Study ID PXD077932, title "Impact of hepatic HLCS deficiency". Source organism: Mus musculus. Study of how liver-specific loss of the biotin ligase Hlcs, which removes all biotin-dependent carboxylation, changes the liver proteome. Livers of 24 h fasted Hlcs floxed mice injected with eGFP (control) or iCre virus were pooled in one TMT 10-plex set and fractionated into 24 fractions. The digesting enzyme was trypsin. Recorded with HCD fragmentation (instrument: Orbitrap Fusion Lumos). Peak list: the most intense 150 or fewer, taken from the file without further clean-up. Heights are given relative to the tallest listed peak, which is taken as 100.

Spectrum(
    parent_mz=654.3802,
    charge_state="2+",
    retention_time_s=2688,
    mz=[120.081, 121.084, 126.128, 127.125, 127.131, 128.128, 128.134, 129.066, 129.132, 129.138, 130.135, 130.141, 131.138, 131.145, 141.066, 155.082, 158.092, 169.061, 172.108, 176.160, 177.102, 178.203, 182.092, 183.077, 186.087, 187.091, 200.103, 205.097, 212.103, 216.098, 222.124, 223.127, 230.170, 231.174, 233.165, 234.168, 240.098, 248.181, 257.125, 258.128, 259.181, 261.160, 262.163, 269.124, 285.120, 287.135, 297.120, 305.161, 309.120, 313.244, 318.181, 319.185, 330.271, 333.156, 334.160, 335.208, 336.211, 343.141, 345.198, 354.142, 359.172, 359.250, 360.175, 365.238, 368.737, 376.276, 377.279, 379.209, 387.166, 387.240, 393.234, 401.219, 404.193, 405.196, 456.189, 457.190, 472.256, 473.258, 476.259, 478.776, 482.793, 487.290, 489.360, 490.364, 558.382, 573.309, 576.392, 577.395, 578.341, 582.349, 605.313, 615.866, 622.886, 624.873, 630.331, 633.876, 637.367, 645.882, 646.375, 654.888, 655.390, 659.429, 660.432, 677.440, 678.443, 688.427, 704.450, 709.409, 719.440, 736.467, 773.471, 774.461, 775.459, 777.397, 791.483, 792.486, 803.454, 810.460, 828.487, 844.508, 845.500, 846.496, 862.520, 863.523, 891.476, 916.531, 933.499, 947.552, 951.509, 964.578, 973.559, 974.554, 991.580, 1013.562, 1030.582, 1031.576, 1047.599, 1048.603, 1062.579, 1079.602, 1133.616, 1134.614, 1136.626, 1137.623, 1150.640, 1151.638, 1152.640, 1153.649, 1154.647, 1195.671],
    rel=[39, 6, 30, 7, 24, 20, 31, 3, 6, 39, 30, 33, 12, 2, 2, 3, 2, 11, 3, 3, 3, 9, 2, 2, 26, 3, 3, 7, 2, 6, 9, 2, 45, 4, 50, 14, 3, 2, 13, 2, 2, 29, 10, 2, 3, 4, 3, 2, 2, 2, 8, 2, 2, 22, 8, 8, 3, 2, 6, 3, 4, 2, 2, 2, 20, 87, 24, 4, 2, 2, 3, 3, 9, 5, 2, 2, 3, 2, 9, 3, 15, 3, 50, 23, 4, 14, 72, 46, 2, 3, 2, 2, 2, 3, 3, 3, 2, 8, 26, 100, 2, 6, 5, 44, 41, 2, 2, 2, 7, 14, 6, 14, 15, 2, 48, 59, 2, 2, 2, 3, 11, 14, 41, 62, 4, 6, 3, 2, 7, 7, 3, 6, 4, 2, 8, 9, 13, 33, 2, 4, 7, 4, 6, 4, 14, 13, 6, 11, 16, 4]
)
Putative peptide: IFGQANTSLK[TMT6plex]
Confidence: 0.99
Modified residues: a TMT 6/10/11-plex tag on K10; Monoisotopic mass: 1306.7448 Da; Precursor error: +0.8 ppm; Intensity explained: 59%; Bond coverage: 8 of 9; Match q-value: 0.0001; Source protein: Long-chain-fatty-acid--CoA ligase 1 (Acsl1, P41216); Measured neutral mass: 1306.746 Da; Order taken from the database: I1-F2
Peak annotations: y1 376.276; y3 576.392; a2 233.165; y2 489.360; y5 791.483; y3 iso1 577.395; whole tag 230.170; y4 677.440; y6 862.520; tag reporter 129.138; immonium F 120.081; tag reporter 130.141; tag reporter 128.134; tag reporter 126.128; tag reporter 130.135; b2 261.160; int GQ 186.087; y1 iso1 377.279; tag reporter 127.131; y2 iso1 490.364; int FGQ 333.156; tag reporter 128.128; a2 iso1 234.168; y5-17 774.461; y8 1047.599; int GQA 257.125; tag reporter 131.138; y6-17 845.500; b2 iso1 262.163; y8-17 iso1 1031.576; int FGQA 404.193; b3 318.181; y8-17 1030.582; int FGQ iso1 334.160; int FG 205.097; tag reporter 127.125; y5-18 773.471; immonium F iso1 121.084; y4-18 659.429; tag reporter 129.132; int NT 216.098; int FGQA iso1 405.196; whole tag iso1 231.174; int ANT 287.135; y3-18 558.382; y6-18 844.508; int QA 200.103; int GQ iso1 187.091; y7-17 973.559; int QA-28 172.108; int FG-28 177.102; b3 iso1 319.185; y5-18^2 387.240; int ANT-18 269.124; int GQA iso1 258.128; tag reporter 131.145; y1-17 359.250; int GQ-28 158.092